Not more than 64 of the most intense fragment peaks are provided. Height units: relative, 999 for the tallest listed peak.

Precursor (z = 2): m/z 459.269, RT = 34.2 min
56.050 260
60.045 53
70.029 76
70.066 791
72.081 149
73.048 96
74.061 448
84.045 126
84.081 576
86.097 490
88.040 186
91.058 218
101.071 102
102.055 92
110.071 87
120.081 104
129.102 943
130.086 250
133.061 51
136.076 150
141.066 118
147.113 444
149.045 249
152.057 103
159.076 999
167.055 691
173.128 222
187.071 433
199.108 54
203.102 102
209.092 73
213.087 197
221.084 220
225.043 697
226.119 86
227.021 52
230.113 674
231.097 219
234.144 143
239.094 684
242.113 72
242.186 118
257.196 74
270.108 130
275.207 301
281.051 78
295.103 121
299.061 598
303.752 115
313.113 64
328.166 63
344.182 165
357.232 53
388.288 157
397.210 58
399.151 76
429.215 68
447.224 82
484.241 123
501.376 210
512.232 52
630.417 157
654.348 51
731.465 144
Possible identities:
#1 DATEIIKK, confident, 99%
Formula: C40H72N10O14
Calculated monoisotopic mass: 916.5229 Da
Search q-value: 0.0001
Protein: Translation initiation factor IF-2 (infB, A0ABM9MM95)
Species: Fructobacillus tropaeoli
Fragment ions:
56.050 260 ?
60.045 53 ?
70.029 76 ?
70.066 791 ?
72.081 149 ?
73.048 96 ?
74.061 448 T immonium
84.045 126 E-H2O immonium
84.081 576 K-NH3 immonium
86.097 490 L/I immonium
88.040 186 a1
91.058 218 ?
101.071 102 ?
102.055 92 E immonium
110.071 87 ?
120.081 104 ?
129.102 943 y1-H2O
130.086 250 y1-NH3
133.061 51 ?
136.076 150 ?
141.066 118 ?
147.113 444 y1
149.045 249 ?
152.057 103 ?
159.076 999 a2
167.055 691 ?
173.128 222 ?
187.071 433 b2
199.108 54 ?
203.102 102 ?
209.092 73 ?
213.087 197 ?
221.084 220 ?
225.043 697 ?
226.119 86 ?
227.021 52 ?
230.113 674 ?
231.097 219 ?
234.144 143 ?
239.094 684 ?
242.113 72 ?
242.186 118 ?
257.196 74 y2-H2O
270.108 130 b3-H2O
275.207 301 y2
281.051 78 ?
295.103 121 ?
299.061 598 ?
303.752 115 ?
313.113 64 ?
328.166 63 ?
344.182 165 int(TEI)
357.232 53 y6-H2O^2
388.288 157 y3
397.210 58 ?
399.151 76 b4-H2O
429.215 68 ?
447.224 82 ?
484.241 123 ?
501.376 210 y4
512.232 52 b5-H2O
630.417 157 y5
654.348 51 ?
731.465 144 y6

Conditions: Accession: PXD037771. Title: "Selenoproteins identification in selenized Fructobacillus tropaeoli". Sample: Fructobacillus tropaeoli. Conditions of this sample: strain: CRL 2034; material: cell-free extract; medium: MRSf; time: 24 h growth; extract: size-exclusion chromatography selenium peak fraction, trypsin digest. The protein sample was treated with trypsin for digestion. Instrument = Q Exactive HF; fragmentation = HCD.